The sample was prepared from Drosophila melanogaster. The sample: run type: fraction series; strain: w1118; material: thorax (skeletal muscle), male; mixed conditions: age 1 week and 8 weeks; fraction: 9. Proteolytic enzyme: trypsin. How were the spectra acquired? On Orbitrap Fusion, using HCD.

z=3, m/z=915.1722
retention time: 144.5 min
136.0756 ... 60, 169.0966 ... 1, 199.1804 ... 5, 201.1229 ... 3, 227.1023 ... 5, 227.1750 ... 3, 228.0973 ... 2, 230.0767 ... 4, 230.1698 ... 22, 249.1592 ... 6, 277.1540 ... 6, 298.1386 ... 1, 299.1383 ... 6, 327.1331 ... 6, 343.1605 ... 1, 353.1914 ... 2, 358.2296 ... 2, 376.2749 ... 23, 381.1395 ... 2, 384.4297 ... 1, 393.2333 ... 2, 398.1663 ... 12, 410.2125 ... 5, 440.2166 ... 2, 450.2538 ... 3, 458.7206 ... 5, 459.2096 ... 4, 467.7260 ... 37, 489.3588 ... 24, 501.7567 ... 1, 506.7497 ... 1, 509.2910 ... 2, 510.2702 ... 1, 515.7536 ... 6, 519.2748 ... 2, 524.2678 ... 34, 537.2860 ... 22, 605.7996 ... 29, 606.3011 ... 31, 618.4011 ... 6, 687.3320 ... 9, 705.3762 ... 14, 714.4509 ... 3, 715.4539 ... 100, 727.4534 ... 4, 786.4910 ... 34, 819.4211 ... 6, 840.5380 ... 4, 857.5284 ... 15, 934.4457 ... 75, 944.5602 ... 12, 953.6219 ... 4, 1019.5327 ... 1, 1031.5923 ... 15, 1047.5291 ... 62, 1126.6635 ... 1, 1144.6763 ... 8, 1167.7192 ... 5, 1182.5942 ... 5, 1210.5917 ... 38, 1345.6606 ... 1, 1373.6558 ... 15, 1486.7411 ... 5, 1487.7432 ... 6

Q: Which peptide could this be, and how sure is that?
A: (tmt)-YGSPANDLYYLILSSAAPELK(tmt)
Match confidence: confident, 99%

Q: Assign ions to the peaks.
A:
  136.0756 Imm-Y
  169.0966 PA internal
  199.1804 LI-28 internal
  201.1229 LS internal
  227.1023 PE internal
  227.1750 LI internal
  230.0767 ND internal
  230.1698 cleaved tag
  249.1592 LY-28 internal
  277.1540 LY internal
  298.1386 APE internal
  299.1383 YY-28 internal
  327.1331 YY internal
  343.1605 NDL internal
  358.2296 y4^2
  376.2749 y1
  393.2333 b1
  398.1663 PAND internal
  440.2166 LYY internal
  450.2538 b2
  489.3588 y2
  509.2910 a3
  519.2748 b3-18
  537.2860 b3
  618.4011 y3
  705.3762 b5
  715.4539 y4
  786.4910 y5
  819.4211 b6
  857.5284 y6
  934.4457 b7
  944.5602 y7
  1019.5327 a8
  1031.5923 y8
  1047.5291 b8
  1126.6635 y9-18
  1144.6763 y9
  1182.5942 a9
  1210.5917 b9
  1345.6606 a10
  1373.6558 b10
  1486.7411 b11
  1487.7432 b11 iso1

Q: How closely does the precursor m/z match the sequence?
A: Referenced to the computed m/z of 915.1701, the error is +2.3 ppm.

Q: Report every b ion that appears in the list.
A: b1, b2, b3, b5, b6, b7, b8, b9, b10 and b11.

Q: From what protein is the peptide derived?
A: IP12379p (Q29QT8), residues 293 to 313; it is shared, with other genes numbering 1.

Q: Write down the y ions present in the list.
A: y1, y2, y3, y4, y5, y6, y7, y8 and y9.